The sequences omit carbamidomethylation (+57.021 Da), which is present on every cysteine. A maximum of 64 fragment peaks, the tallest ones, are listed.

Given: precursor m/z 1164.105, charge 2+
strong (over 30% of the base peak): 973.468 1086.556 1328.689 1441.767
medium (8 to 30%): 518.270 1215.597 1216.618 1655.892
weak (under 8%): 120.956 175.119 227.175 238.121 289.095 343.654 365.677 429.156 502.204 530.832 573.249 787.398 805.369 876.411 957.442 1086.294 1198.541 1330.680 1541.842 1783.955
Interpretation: LLSACGANVLLELPAATDSQQR
Conf.: fairly high
Next best: none
Formula: C98H167N29O34S | Calculated mass: 2326.1951 Da | Explained intensity: 78% | Protein's organism: Trichoplusia ni | Neutral mass: 2326.195 Da | Order not fixed by the main ion series: S3-V9, A16-D18, S19-Q21
Peak assignments: y1+ at 175.119, y4+ at 518.270, y7+ at 805.369, y8+ at 876.411, y9+ at 973.468, y10+ at 1086.556, y11+ at 1215.597, y12+ at 1328.689, y13+ at 1441.767, b2+ at 227.175, internal ACG at 289.095

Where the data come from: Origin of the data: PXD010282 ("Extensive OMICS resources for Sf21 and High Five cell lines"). The study's record names Spodoptera frugiperda and Trichoplusia ni. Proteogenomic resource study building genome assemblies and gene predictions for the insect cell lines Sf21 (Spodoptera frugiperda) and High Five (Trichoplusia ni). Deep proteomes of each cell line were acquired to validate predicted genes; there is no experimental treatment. The proteins underwent trypsin digestion. The peak lists were processed by MaxQuant, which moves fragments of known charge to their 1+ m/z.